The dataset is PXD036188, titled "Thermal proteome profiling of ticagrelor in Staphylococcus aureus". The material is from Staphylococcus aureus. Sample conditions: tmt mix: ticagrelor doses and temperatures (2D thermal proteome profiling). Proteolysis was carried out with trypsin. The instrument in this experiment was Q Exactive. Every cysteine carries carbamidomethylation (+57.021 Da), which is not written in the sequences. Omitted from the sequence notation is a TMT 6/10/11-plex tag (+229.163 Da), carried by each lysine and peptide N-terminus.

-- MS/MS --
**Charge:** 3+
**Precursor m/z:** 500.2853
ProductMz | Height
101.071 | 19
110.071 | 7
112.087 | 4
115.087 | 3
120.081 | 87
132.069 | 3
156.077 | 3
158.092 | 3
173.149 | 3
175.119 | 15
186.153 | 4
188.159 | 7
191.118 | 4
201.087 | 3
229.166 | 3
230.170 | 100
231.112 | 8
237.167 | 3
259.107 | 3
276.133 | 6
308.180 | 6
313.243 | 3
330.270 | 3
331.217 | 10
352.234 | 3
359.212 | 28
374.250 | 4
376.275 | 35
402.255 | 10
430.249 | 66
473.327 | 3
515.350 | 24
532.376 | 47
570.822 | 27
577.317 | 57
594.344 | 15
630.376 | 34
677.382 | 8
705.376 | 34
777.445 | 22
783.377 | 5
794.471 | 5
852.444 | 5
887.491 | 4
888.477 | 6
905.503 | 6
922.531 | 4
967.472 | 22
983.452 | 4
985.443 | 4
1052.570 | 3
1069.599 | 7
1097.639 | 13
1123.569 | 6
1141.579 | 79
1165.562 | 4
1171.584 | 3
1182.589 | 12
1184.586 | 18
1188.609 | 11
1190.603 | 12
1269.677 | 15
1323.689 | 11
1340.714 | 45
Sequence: EAFQFDRK (prob. 99%)
Mods: only the fixed ones; Monoisotopic mass: 1497.8346 Da; Precursor mass error: -0.3 ppm; Explained intensity: 66%; Bond coverage: 7 of 7; Protein: D-alanine--D-alanine ligase (ddl, P63891); Stretches of unproven order: none
Peak identities:
101.071	imm Q
112.087	imm R-NH3
120.081	imm F
230.170	cleaved tag
276.133	FQ internal
308.180	y5+++
331.217	a1
359.212	b1
376.275	y1
402.255	a2
430.249	b2
515.350	y2-NH3
532.376	y2
570.822	y7++
577.317	b3
630.376	y3-NH3
677.382	a4
705.376	b4
777.445	y4-NH3
794.471	y4
852.444	b5
905.503	y5-NH3
922.531	y5
967.472	b6
1052.570	y6-NH3
1069.599	y6
1123.569	b7